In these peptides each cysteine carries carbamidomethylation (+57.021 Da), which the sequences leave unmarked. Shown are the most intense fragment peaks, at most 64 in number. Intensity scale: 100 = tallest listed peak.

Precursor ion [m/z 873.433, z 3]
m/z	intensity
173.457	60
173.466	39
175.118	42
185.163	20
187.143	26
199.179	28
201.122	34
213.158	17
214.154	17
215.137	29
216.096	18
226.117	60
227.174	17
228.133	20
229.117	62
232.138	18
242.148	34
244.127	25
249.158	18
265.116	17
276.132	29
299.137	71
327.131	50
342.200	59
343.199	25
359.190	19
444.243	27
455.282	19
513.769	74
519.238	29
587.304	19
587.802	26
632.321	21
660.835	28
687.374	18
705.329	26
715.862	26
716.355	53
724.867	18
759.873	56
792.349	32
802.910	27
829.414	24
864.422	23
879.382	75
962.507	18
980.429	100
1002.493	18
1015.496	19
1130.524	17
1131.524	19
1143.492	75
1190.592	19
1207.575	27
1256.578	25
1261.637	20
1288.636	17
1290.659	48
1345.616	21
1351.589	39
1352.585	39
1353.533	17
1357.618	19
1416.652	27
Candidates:
  GSVVTPQHLNDITLYTSCIDQEK (99%)
PTMs: only the fixed ones
Theoretical neutral mass: 2617.2694 Da
Intensity explained: 27%
Explained peaks:
m/z 226.117: b3-H2O
m/z 244.127: b3
m/z 343.199: b4
m/z 444.243: b5
m/z 519.238: y4
m/z 632.321: y5
m/z 705.329: internal PQHLND
m/z 792.349: y6
m/z 879.382: y7
m/z 980.429: y8
m/z 1143.492: y9
m/z 1256.578: y10
m/z 1261.637: b12
m/z 1357.618: y11

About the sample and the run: Recorded for this sample: organism: mouse gut microbiome with Escherichia coli spike-in; material: feces peptides spiked with E. coli peptides; treatment: 13C-labeled E. coli peptide spike-in; dose: 50 atom% 13C. Proteolysis: trypsin. Instrument: Orbitrap Fusion, HCD.